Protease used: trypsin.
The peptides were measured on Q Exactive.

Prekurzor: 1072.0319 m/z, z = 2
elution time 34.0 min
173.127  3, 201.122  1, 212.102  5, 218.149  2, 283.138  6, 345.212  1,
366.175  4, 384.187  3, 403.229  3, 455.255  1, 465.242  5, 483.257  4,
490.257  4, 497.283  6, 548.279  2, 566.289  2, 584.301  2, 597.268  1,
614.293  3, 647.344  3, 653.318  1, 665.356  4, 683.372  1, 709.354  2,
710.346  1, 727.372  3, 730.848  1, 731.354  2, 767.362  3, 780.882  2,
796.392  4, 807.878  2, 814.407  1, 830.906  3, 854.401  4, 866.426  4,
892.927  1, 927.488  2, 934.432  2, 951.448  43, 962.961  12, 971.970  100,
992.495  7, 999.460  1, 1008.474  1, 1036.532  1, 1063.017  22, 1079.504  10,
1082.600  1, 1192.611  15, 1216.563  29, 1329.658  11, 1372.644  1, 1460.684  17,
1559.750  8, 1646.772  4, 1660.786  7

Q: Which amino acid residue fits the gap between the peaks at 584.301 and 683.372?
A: The residue mass of valine (V) is 99.068, which matches the gap of 99.071.

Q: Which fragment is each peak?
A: 971.970 (y19²⁺) | 951.448 (y10) | 1216.563 (y12) | 1063.017 (precursor-H2O²⁺) | 1460.684 (y14) | 1192.611 (b11) | 962.961 (y19-H2O²⁺) | 1329.658 (y13) | 1079.504 (y11) | 1559.750 (y15) | 1660.786 (y16) | 283.138 (PNA internal) | 465.242 (b5-H2O) | 212.102 (PN internal) | 483.257 (b5) | 866.426 (y17²⁺) | 854.401 (y9) | 665.356 (b7-H2O) | 796.392 (b8-H2O) | 490.257 (y5) | 384.187 (PNAT internal) | 173.127 (a2) | 614.293 (PNATVM internal) | 830.906 (y16²⁺) | 767.362 (y8) | 403.229 (y4) | 218.149 (y2) | 934.432 (y10-NH3) | 731.354 (y14²⁺+i) | 566.289 (b6-H2O) | 927.488 (b9) | 584.301 (b6) | 683.372 (b7) | 814.407 (b8) | 730.848 (y14²⁺) | 653.318 (y6) | 201.122 (b2) | 710.346 (y7)

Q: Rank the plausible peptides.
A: SLPNATVMIHQPSGGYSGQAK
How sure: almost certain, 99%